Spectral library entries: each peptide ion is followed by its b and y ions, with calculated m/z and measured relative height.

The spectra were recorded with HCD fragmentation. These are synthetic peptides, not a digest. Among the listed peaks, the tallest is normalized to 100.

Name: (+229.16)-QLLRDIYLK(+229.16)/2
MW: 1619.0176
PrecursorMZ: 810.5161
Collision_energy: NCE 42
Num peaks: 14
358.229 100 b1
376.276 82 y1
428.266 11 b5(2+)
471.313 76 b2
489.360 24 y2
566.340 10 b7(2+)
584.397 40 b3
652.423 29 y3
740.498 18 b4
765.507 38 y4
855.525 48 b5
880.534 23 y5
968.609 7 b6
1244.756 8 b8

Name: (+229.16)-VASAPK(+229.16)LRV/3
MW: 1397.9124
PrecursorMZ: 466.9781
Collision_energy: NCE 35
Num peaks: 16
118.086 5 y1
274.187 4 y2
329.239 19 b1
387.271 8 y3
400.276 13 b2
421.295 8 y5(2+)
456.813 7 y6(2+)
487.308 33 b3
500.329 10 y7(2+)
506.831 100 b6(2+)
535.848 66 y8(2+)
558.345 38 b4
563.373 46 b7(2+)
841.582 9 y5
999.651 6 y7
1070.688 10 y8

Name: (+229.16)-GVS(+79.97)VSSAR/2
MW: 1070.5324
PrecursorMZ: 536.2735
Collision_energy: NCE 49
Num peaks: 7
175.119 100 y1
246.156 15 y2
287.192 38 b1
333.188 9 y3
386.260 26 b2
420.220 12 y4
519.289 9 y5

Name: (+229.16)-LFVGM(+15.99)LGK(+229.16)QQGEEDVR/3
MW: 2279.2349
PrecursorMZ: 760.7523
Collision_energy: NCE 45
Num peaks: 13
175.119 35 y1
274.187 100 y2
343.254 30 b1
389.214 3 y3
490.323 26 b2
518.257 3 y4
589.391 8 b3
646.413 13 b4
687.862 2 y10(2+)
704.321 4 y6
793.448 1 b5
832.380 2 y7
960.438 2 y8

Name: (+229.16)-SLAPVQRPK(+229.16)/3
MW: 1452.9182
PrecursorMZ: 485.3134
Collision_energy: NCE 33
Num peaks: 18
237.168 15 y2(2+)
315.218 3 y3(2+)
317.202 12 b1
376.276 18 y1
379.248 2 y4(2+)
430.286 15 b2
473.328 100 y2
477.308 20 y6(2+)
491.306 34 b7(2+)
501.323 79 b3
512.827 11 y7(2+)
539.832 4 b8(2+)
569.369 9 y8(2+)
598.376 3 b4
697.445 19 b5
825.503 4 b6
953.609 6 y6
1024.646 1 y7

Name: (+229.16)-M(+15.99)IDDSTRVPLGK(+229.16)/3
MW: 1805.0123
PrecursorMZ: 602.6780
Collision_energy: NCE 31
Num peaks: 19
322.221 13 y4(2+)
371.755 2 y5(2+)
376.276 4 y1
377.206 5 b1
433.297 13 y2
449.805 4 y6(2+)
500.329 5 y7(2+)
532.766 17 b7(2+)
543.845 100 y8(2+)
546.381 5 y3
601.359 61 y9(2+)
605.317 11 b3
643.434 52 y4
658.872 6 y10(2+)
715.414 14 y11(2+)
720.344 21 b4
742.502 15 y5
807.376 3 b5
1430.751 1 b11

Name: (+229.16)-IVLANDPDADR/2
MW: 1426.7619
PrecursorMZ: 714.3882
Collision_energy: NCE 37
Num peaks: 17
175.119 36 y1
290.146 2 y2
343.254 33 b1
361.183 46 y3
442.323 29 b2
476.210 2 y4
555.407 20 b3
573.263 100 y5
626.444 11 b4
740.487 6 b5
802.333 1 y7
855.514 32 b6
873.370 3 y8
986.454 4 y9
1067.593 3 b8
1085.522 7 y10
1253.657 2 b10

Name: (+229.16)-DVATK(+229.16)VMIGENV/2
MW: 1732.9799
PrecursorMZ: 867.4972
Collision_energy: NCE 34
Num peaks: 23
118.086 1 y1
232.129 8 y2
345.197 40 b1
418.193 2 y4
444.266 19 b2
515.303 15 b3
531.277 3 y5
536.842 55 b6(2+)
602.362 100 b7(2+)
616.350 8 b4
658.904 52 b8(2+)
687.415 24 b9(2+)
751.936 40 b10(2+)
808.958 33 b11(2+)
973.608 7 b5
1072.677 6 b6
1118.644 3 y8
1203.717 5 b7
1219.692 4 y9
1290.729 3 y10
1316.801 2 b8
1373.823 1 b9
1389.797 2 y11

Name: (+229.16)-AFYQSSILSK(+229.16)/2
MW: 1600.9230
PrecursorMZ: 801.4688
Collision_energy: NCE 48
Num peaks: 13
301.207 100 b1
376.276 21 y1
448.276 59 b2
463.308 25 y2
576.392 15 y3
611.339 31 b3
689.476 4 y4
739.398 23 b4
776.508 3 y5
826.430 14 b5
863.540 3 y6
913.462 11 b6
1026.546 2 b7

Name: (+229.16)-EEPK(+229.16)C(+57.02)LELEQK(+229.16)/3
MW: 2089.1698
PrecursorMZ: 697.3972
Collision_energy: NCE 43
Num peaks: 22
359.213 100 b1
376.276 64 y1
471.787 13 b4(2+)
488.255 87 b2
504.334 46 y2
551.802 24 b5(2+)
585.308 6 b3
608.344 12 b6(2+)
633.377 25 y3
672.865 36 b7(2+)
729.407 9 b8(2+)
746.461 23 y4
753.442 2 y8(2+)
793.929 10 b9(2+)
801.968 15 y9(2+)
857.958 4 b10(2+)
866.489 2 y10(2+)
875.504 14 y5
942.566 4 b4
988.588 8 y6
1102.597 1 b5
1148.618 4 y7

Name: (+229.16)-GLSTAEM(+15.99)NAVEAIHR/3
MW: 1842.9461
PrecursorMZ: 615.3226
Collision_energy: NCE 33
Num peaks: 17
175.119 36 y1
312.178 20 y2
398.227 3 y7(2+)
400.276 12 b2
425.262 6 y3
487.308 17 b3
496.299 42 y4
588.355 45 b4
625.342 97 y5
659.393 81 b5
724.410 100 y6
788.435 87 b6
795.447 32 y7
835.424 4 b14(2+)
909.490 33 y8
935.471 16 b7
1056.526 5 y9